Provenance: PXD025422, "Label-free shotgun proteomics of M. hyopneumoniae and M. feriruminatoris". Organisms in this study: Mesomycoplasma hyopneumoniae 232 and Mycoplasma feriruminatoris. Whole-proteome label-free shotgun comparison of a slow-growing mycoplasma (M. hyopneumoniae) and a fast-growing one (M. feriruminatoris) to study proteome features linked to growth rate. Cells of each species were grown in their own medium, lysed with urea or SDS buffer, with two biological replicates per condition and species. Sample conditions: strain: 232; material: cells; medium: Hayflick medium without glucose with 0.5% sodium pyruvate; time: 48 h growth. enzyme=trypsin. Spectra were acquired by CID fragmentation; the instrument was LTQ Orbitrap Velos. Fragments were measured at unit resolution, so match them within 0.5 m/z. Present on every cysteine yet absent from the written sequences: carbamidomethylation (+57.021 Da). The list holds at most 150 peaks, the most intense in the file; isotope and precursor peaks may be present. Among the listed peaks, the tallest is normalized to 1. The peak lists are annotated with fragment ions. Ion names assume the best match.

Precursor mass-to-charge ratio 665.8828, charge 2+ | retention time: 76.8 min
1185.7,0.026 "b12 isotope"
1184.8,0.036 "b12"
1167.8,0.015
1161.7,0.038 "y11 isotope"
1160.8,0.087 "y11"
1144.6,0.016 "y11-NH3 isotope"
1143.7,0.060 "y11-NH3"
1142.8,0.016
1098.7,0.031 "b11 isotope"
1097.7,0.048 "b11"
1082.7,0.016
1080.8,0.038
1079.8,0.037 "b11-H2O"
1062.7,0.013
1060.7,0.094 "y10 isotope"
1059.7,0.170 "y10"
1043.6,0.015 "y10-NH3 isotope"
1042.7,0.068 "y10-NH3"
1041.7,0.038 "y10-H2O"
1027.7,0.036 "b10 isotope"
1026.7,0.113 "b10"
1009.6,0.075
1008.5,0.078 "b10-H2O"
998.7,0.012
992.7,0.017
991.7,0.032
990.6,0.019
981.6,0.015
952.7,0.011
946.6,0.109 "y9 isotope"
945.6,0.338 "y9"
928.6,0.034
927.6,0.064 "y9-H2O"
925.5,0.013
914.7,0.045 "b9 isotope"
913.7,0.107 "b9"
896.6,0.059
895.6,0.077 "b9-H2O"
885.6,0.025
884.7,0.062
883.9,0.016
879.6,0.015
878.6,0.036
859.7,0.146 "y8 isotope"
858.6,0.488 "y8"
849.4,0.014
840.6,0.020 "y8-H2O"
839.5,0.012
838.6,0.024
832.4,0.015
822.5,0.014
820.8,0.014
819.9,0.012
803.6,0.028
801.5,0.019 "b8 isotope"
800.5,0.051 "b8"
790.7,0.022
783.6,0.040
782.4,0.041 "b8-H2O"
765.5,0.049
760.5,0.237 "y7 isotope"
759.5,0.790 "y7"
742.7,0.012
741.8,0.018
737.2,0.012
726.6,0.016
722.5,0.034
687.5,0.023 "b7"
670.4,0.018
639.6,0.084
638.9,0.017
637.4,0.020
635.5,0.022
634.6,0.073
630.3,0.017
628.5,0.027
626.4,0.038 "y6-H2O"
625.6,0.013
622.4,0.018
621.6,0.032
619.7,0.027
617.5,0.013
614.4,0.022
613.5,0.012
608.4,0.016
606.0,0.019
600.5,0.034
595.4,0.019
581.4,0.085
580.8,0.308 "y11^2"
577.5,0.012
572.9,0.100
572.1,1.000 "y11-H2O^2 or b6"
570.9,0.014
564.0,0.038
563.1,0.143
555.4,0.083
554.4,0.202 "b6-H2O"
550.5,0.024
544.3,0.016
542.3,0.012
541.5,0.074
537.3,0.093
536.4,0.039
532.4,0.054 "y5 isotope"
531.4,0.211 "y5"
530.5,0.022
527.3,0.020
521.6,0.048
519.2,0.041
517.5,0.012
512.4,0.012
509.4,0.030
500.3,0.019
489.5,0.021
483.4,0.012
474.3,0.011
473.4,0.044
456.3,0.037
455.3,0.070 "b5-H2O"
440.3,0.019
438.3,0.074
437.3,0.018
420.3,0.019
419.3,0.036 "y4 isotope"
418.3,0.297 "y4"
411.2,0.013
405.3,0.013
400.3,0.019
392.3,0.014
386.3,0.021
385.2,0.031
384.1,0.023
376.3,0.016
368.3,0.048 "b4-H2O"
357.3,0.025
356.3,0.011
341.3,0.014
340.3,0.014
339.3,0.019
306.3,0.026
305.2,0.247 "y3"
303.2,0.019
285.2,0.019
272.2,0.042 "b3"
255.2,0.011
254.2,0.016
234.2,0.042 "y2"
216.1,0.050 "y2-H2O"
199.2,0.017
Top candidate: GLTNSVDIIIASK
Est. probability: 99%
Chemical formula: C58H103N15O20; Calculated monoisotopic mass: 1329.7504 Da; Share of listed intensity explained: 68%; Bond coverage: 11 of 12; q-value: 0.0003; From protein: Pentitol phosphotransferase enzyme II, B component (sgaB, Q600R7); Location: 46-58; Species: Mesomycoplasma hyopneumoniae; Precursor neutral mass: 1329.751 Da; Residues the ladder does not order: G1-L2